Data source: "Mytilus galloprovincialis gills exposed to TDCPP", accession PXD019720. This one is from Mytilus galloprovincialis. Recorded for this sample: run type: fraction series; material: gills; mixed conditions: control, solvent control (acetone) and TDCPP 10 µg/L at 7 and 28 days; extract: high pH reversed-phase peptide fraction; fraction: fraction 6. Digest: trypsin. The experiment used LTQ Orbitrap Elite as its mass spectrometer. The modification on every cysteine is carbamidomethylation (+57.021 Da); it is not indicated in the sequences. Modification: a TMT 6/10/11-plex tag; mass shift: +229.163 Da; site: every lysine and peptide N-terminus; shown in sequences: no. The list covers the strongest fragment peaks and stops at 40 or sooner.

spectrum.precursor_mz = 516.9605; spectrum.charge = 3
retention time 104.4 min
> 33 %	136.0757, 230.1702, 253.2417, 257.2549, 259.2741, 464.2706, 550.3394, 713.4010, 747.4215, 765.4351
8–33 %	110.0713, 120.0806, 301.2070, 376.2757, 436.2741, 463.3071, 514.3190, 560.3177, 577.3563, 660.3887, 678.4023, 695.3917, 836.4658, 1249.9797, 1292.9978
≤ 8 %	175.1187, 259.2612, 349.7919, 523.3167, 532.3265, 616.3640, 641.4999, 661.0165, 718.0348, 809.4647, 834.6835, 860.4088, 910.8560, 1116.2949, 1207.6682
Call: AYLTSAYSSK
Confidence in the match: 0.99
Elemental formula: C65[13C]8H115N13[15N]2O21
Monoisotopic mass: 1547.8601 Da
Error: -0.3 ppm
Bond coverage: 9 of 9
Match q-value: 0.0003
Ions assigned: 376.2757 [y1], 463.3071 [y2], 550.3394 [y3], 713.4010 [y4], 301.2070 [b1], 464.2706 [b2], 577.3563 [b3], 678.4023 [b4], 765.4351 [b5], 836.4658 [b6], 532.3265 [y3-H2O], 695.3917 [y4-H2O], 660.3887 [b4-H2O], 747.4215 [b5-H2O], 436.2741 [a2], 136.0757 [Y immonium], 230.1702 [whole tag]